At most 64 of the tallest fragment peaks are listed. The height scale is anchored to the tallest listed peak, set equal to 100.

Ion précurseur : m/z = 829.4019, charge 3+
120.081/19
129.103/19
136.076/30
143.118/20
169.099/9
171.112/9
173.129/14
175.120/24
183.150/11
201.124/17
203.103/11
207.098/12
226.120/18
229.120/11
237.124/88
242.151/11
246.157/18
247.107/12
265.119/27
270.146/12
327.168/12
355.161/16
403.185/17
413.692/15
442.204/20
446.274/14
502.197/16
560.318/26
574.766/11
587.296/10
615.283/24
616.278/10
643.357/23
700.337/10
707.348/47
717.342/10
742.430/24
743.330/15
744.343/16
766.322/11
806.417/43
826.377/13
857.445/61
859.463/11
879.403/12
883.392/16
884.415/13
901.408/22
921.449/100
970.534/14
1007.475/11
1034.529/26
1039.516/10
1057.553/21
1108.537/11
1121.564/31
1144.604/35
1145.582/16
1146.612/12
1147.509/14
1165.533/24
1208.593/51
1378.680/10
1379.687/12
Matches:
1. TYPQEM[+15.9949]IQTGISSIDVM[+15.9949]NSIAR, 99%
Chemical formula: C104H172N28O38S2
Monoisotopic mass: 2485.1829 Da
Precursor mass error: +0.4 ppm
Matched intensity: 70%
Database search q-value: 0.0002
Residues whose order the peaks leave open: T1-Y2, P3-M6, Q8-T9, S19-I20
What each peak is: 921.449 -> y8, 237.124 -> a2, 857.445 -> y8-CH4SO, 1208.593 -> y11, 707.348 -> y6, 806.417 -> y7, 1144.604 -> y11-CH4SO, 1121.564 -> y10, 136.076 -> Y immonium, 265.119 -> b2, 560.318 -> y5, 1034.529 -> y9, 175.120 -> y1, 1165.533 -> b10, 615.283 -> PQEM[+15.9949]I internal, 643.357 -> y6-CH4SO, 143.118 -> GI-CO internal, 246.157 -> y2, 226.120 -> PQ internal, 201.124 -> IS internal, 403.185 -> SSID internal, 502.197 -> PQEM[+15.9949] internal, 355.161 -> PQE internal, 970.534 -> y9-CH4SO, 1147.509 -> b10-H2O, 173.129 -> IS-CO internal, 446.274 -> y4, 879.403 -> b7, 247.107 -> b2-H2O, 1379.687 -> y13 iso1, 229.120 -> ID internal, 242.151 -> IQ internal, 766.322 -> b6, 1378.680 -> y13, 171.112 -> GI internal

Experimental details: Protein cleavage by trypsin. Tandem mass spectra were obtained on Q Exactive HF.